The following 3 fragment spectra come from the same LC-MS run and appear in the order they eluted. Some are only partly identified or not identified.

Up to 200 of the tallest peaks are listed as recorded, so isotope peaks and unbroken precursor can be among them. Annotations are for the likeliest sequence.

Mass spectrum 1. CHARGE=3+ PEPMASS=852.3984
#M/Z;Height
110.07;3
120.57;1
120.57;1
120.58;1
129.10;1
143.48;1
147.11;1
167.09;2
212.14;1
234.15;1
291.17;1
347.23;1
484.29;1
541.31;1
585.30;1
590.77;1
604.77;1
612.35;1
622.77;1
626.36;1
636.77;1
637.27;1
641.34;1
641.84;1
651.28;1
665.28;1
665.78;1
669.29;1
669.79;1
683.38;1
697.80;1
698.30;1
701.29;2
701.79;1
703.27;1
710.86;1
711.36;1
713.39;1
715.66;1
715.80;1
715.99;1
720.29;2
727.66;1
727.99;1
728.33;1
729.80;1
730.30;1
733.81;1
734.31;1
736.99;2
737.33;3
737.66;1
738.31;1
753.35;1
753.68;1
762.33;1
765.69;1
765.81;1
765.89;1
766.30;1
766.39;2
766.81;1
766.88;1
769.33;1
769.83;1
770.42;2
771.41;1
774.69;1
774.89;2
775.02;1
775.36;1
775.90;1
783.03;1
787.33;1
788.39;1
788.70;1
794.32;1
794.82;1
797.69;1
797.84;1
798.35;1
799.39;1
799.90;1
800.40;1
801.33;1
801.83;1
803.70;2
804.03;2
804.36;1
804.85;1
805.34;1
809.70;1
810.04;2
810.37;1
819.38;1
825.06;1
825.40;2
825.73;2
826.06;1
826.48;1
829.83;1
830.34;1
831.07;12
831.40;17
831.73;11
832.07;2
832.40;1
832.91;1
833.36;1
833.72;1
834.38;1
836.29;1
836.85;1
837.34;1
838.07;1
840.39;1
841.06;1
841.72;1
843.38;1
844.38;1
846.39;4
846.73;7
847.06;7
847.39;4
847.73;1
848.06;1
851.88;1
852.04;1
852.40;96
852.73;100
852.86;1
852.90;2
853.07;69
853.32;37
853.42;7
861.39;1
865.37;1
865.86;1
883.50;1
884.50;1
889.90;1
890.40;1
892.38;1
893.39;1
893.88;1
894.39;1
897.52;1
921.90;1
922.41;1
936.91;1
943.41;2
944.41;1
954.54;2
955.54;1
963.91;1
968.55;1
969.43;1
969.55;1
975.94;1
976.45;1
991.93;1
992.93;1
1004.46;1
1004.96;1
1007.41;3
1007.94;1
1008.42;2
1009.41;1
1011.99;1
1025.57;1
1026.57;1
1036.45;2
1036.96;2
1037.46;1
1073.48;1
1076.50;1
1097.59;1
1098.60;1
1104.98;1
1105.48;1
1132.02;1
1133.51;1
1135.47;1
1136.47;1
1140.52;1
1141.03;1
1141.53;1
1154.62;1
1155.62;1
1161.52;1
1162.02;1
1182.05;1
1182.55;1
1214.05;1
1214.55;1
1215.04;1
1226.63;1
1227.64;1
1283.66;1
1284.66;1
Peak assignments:
110.07 Imm-H
129.10 y1-H2O
147.11 y1
212.14 b2-CH4SO
234.15 y2
347.23 y3
541.31 y4
612.35 y5
636.77 b10 2+
637.27 b10 2+ iso1
683.38 y6
701.29 b11 2+
701.79 b11 2+ iso1
710.86 y13 2+
711.36 y13 2+ iso1
765.81 b12 2+
765.89 y14-H2O 2+
766.39 y14-NH3 2+
766.88 y14-NH3 2+ iso1
770.42 y7
774.89 y14 2+
801.33 b13 2+
801.83 b13 2+ iso1
809.70 y21 3+
810.04 y21 3+ iso1
810.37 y21 3+ iso2
831.07 prec-CH4SO 3+
831.40 prec-CH4SO 3+ iso1
831.73 prec-CH4SO 3+ iso2
832.07 prec-CH4SO 3+ iso3
836.85 b14 2+
846.39 prec-H2O 3+
846.73 prec-NH3 3+
847.06 prec-NH3 3+ iso1
847.39 prec-NH3 3+ iso2
847.73 prec-NH3 3+ iso3
852.40 prec 3+
852.73 prec 3+ iso1
853.07 prec 3+ iso2
883.50 y8
884.50 y8 iso1
892.38 b7
893.39 b15 2+
893.88 b15 2+ iso1
894.39 b15 2+ iso2
936.91 b16 2+
943.41 b8-CH4SO
944.41 b8-CH4SO iso1
954.54 y9
955.54 y9 iso1
963.91 b17-NH3 2+
1007.41 b8
1007.94 b18 2+
1025.57 y10
1026.57 y10 iso1
1104.98 b19 2+
1105.48 b19 2+ iso1
1132.02 y20-NH3 2+
1135.47 b9
1136.47 b9 iso1
1140.52 y20 2+
1141.03 y20 2+ iso1
1141.53 y20 2+ iso2
1154.62 y11
1155.62 y11 iso1
1161.52 b20 2+
1162.02 b20 2+ iso1
1182.05 y21-CH4SO 2+
1182.55 y21-CH4SO 2+ iso1
1214.05 y21 2+
1214.55 y21 2+ iso1
1215.04 y21 2+ iso2
1283.66 y12
1284.66 y12 iso1
ID: KM[+15.9949]EESRDDQHEEAALSAAH[+57.0215]LSK
Assignment confidence: 50%
Other possibilities: none
Measured neutral mass: 2554.173 Da

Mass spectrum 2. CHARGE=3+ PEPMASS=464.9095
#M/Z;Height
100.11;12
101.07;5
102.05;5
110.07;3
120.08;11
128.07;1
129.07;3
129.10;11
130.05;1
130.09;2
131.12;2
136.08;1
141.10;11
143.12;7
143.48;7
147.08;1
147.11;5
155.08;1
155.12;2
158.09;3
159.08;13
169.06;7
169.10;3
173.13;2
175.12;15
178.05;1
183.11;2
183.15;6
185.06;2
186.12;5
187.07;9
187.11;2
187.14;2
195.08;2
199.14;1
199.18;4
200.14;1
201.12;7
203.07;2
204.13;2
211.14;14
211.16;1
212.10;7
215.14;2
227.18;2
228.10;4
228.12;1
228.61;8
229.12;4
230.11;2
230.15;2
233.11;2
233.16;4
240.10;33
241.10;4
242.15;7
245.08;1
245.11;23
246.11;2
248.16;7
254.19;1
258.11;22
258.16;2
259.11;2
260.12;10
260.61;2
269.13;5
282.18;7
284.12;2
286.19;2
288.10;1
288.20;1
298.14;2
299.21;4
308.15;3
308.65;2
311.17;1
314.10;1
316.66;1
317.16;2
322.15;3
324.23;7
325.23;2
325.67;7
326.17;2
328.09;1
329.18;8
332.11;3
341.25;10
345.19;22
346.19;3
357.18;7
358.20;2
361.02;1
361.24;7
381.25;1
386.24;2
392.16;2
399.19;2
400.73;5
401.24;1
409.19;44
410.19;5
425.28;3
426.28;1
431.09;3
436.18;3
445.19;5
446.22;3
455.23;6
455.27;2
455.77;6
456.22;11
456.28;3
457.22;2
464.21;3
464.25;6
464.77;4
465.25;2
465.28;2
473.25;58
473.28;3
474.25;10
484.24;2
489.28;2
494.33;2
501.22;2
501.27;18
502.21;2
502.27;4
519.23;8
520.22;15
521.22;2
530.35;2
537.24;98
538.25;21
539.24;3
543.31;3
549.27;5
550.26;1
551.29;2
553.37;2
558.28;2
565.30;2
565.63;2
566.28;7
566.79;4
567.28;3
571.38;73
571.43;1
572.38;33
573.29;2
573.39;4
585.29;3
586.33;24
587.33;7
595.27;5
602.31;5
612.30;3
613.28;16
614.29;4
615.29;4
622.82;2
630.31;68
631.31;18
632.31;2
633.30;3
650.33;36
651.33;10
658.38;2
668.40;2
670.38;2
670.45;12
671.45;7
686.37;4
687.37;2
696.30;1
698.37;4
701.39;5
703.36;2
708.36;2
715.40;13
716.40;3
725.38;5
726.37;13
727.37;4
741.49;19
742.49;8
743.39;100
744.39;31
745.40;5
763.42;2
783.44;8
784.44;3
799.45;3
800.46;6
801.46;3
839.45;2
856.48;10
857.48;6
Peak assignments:
101.07 Imm-Q
102.05 Imm-E
141.10 b2-H2O 2+
158.09 y1-NH3
173.13 int(LS-CO)
175.12 y1
183.11 int(LS-H2O)
185.06 int(SD-H2O)
199.18 int(LL-CO)
201.12 int(LS)
203.07 int(SD)
227.18 int(LL)
242.15 int(LQ)
245.08 int(DE)
258.16 y2-CH4SO
260.12 y4-H2O 2+
260.61 y4-NH3 2+
269.13 y4 2+
282.18 b2-NH3
299.21 b2
311.17 int(LQS-H2O)
314.10 int(SDE-H2O)
316.66 y5-H2O 2+
317.16 y5-NH3 2+
322.15 y2
325.67 y5 2+
326.17 y5 2+ iso1
329.18 int(LQS)
332.11 int(SDE)
345.19 y3-CH4SO
346.19 y3-CH4SO iso1
386.24 b3
392.16 y3-NH3
409.19 y3
410.19 y3 iso1
445.19 int(LSDE)
473.25 y4-CH4SO
474.25 y4-CH4SO iso1
484.24 b4-NH3
501.27 b4
502.27 b4 iso1
519.23 y4-H2O
520.22 y4-NH3
521.22 y4-NH3 iso1
537.24 y4
538.25 y4 iso1
539.24 y9-NH3 2+
586.33 y5-CH4SO
587.33 y5-CH4SO iso1
602.31 a5
612.30 b5-H2O
613.28 b5-NH3
614.29 b5-NH3 iso1
630.31 b5
631.31 b5 iso1
632.31 b5 iso2
633.30 y5-NH3
650.33 y5
651.33 y5 iso1
715.40 a6
716.40 a6 iso1
725.38 b6-H2O
726.37 b6-NH3
727.37 b6-NH3 iso1
743.39 b6
744.39 b6 iso1
745.40 b6 iso2
763.42 y6
839.45 b7-NH3
856.48 b7
857.48 b7 iso1
ID: K[+57.0215]LSDELLQSM[+15.9949]R
Assignment confidence: 65%
Other possibilities: [+57.0215]-KLSDELLQSM[+15.9949]R, 25%
Measured neutral mass: 1391.707 Da

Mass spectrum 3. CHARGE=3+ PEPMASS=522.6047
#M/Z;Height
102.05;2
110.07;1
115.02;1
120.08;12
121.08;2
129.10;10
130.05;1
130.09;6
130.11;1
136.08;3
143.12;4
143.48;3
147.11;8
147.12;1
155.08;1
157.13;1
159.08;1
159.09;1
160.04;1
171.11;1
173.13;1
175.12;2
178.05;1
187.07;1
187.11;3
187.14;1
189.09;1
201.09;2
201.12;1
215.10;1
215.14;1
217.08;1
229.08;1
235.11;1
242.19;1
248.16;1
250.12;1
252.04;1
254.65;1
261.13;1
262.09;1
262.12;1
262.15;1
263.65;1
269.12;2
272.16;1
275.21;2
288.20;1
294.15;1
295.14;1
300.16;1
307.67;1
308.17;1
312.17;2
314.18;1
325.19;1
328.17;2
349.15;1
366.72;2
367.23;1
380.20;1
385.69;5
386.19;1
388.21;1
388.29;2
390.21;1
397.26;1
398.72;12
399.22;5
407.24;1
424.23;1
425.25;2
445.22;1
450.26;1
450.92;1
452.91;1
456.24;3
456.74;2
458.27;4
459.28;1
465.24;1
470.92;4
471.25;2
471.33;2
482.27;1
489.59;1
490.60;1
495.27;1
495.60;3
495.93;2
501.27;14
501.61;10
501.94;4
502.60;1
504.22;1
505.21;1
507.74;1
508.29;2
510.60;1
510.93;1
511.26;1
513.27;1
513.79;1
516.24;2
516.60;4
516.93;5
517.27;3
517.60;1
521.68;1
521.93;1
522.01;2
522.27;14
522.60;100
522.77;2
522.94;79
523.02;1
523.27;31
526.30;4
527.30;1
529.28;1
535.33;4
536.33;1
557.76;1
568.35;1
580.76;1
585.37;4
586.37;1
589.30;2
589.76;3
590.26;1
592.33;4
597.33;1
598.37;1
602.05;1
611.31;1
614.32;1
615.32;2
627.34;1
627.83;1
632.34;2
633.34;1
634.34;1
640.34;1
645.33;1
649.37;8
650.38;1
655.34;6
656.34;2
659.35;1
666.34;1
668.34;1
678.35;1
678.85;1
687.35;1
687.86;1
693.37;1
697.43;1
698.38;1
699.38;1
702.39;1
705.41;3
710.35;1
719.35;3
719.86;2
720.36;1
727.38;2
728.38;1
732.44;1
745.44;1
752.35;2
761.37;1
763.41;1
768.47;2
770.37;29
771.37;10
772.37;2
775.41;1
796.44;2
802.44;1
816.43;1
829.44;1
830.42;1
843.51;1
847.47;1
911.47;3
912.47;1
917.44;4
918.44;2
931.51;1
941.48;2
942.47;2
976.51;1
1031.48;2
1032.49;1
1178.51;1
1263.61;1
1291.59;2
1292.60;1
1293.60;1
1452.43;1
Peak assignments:
102.05 Imm-E
120.08 Imm-F
121.08 Imm-F iso1
129.10 y1-H2O
130.09 y1-NH3
130.11 y1-H2O iso1
147.11 y1
187.14 int(IT-CO)
215.14 int(IT)
242.19 int(LK)
254.65 b4-H2O 2+
261.13 int(M[+15.9949]L)
262.09 int(NM[+15.9949])
262.12 int(FN)
263.65 b4 2+
275.21 y2
295.14 b2-NH3
312.17 b2
325.19 y5 2+
328.17 b5 2+
366.72 y6-CH4SO 2+
367.23 y6-CH4SO 2+ iso1
385.69 b6 2+
386.19 b6 2+ iso1
388.29 y3
390.21 y6-NH3 2+
397.26 a3
398.72 y6 2+
399.22 y6 2+ iso1
407.24 b3-H2O
424.23 y7-CH4SO 2+
425.25 b3
456.24 y7 2+
456.74 y7 2+ iso1
470.92 y11 3+
471.25 y11 3+ iso1
471.33 y4-CH4SO
501.27 prec-CH4SO 3+
501.61 prec-CH4SO 3+ iso1
501.94 prec-CH4SO 3+ iso2
508.29 b4-H2O
516.24 b8 2+
516.60 prec-H2O 3+
516.93 prec-NH3 3+
517.27 prec-NH3 3+ iso1
522.60 prec 3+
522.94 prec 3+ iso1
523.27 prec 3+ iso2
526.30 b4
527.30 b4 iso1
535.33 y4
536.33 y4 iso1
580.76 b9-H2O 2+
585.37 y5-CH4SO
586.37 y5-CH4SO iso1
589.76 b9 2+
590.26 b9 2+ iso1
627.34 a5
627.83 y10 2+
632.34 y5-NH3
633.34 y5-NH3 iso1
649.37 y5
650.38 y5 iso1
655.34 b5
656.34 b5 iso1
710.35 b11 2+
732.44 y6-CH4SO
752.35 b6-H2O
770.37 b6
771.37 b6 iso1
772.37 b6 iso2
796.44 y6
847.47 y7-CH4SO
911.47 y7
912.47 y7 iso1
917.44 b7
918.44 b7 iso1
976.51 y8-CH4SO
1031.48 b8
1032.49 b8 iso1
1178.51 b9
1263.61 a10
1291.59 b10
1292.60 b10 iso1
1293.60 b10 iso2
ID: [+26.0157]-ERITEDFNM[+15.9949]LKK
Assignment confidence: 85%
Other possibilities: none
Modified residues: an acetaldehyde adduct on the N-terminus and oxidation on M9 | Calculated monoisotopic mass: 1564.7919 Da | Error: +0.2 ppm | Explained intensity: 76% | Backbone bonds with an ion: 11 of 11 | Measured neutral mass: 1564.792 Da | Residues whose order the peaks leave open: none

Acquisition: Organism(s): Caenorhabditis elegans. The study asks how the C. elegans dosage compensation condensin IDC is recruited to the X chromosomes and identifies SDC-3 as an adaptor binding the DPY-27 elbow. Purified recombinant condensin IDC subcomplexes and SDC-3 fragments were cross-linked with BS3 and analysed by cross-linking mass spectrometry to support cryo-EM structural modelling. Recorded for this sample: treatment: BS3 cross-linking; dose: 0.5 mM BS3; extract: in-gel trypsin digest of cross-linked bands. The proteins underwent trypsin digestion. The peptides were measured on Orbitrap Ascend.